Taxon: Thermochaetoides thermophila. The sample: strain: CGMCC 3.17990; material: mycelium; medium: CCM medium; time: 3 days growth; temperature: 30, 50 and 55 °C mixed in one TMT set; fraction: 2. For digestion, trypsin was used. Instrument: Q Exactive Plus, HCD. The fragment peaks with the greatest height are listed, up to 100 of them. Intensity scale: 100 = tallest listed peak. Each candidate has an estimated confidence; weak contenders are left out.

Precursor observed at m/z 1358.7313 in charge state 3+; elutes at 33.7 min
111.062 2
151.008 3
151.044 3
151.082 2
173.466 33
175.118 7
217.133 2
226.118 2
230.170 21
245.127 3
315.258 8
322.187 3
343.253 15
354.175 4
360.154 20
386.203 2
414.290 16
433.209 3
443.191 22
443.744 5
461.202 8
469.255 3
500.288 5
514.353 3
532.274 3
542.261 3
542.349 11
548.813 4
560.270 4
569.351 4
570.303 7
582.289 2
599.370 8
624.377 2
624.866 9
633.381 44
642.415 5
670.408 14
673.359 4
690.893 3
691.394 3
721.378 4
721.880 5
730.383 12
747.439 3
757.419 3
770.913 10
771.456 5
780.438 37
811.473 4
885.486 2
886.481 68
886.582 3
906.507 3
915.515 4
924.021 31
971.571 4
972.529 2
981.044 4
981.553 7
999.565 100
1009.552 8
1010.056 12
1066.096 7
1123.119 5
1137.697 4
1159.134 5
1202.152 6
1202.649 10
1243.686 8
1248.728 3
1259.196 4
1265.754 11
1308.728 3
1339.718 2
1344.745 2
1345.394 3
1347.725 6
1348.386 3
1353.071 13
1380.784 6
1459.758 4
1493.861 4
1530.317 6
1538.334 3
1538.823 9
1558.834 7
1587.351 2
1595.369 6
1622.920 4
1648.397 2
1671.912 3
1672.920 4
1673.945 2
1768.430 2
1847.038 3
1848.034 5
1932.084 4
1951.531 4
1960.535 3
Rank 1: [+229.1629]-LAQGATDLPFDTVISANIGNPQQLDQK[+229.1629]PITFFR
Reliability: 0.99
Elemental formula: C179[13C]8H295N45[15N]2O54
Calculated monoisotopic mass: 4073.1992 Da
Precursor error: -6.6 ppm
Intensity explained: 77%
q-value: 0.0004
Protein's organism: Chaetomium thermophilum
Identified fragments: 175.12 -> y1, 217.13 -> internal PF-CO, 226.12 -> internal PQ, 230.17 -> tag ion, 245.13 -> internal PF, 315.26 -> a1, 322.19 -> y2, 343.25 -> b1, 354.18 -> internal PQQ, 360.15 -> internal PFD, 386.20 -> internal ISAN, 414.29 -> b2, 461.20 -> internal PFDT, 469.26 -> y3, 514.35 -> a3, 542.35 -> b3, 560.27 -> internal PFDTV, 569.35 -> y7²⁺, 570.30 -> y4, 582.29 -> internal PQQLD, 599.37 -> b4, 624.38 -> y8-H2O²⁺, 624.87 -> y8-NH3²⁺, 633.38 -> y8²⁺, 642.42 -> a5, 670.41 -> b5, 673.36 -> internal PFDTVI, 690.89 -> y9²⁺, 691.39 -> y9²⁺ 13C, 747.44 -> y10²⁺, 771.46 -> b6, 780.44 -> y6, 811.47 -> y11²⁺, 886.48 -> b7, 915.52 -> y13-NH3²⁺, 924.02 -> y13²⁺, 971.57 -> a8, 972.53 -> y14-NH3²⁺, 981.04 -> y14²⁺, 981.55 -> b8-H2O, 999.57 -> b8, 1009.55 -> y15²⁺, 1010.06 -> y15²⁺ 13C, 1066.10 -> y16²⁺, 1123.12 -> y17²⁺, 1137.70 -> y7, 1202.15 -> y19²⁺, 1202.65 -> y19²⁺ 13C, 1243.69 -> b10, 1248.73 -> y8-NH3, 1265.75 -> y8, 1353.07 -> prec-NH3³⁺, 1380.78 -> y9, 1459.76 -> b12, 1493.86 -> y10, 1538.33 -> y25²⁺, 1538.82 -> y25²⁺ 13C, 1558.83 -> b13, 1671.91 -> b14, 1672.92 -> b14 13C, 1847.04 -> y13, 1848.03 -> y13 13C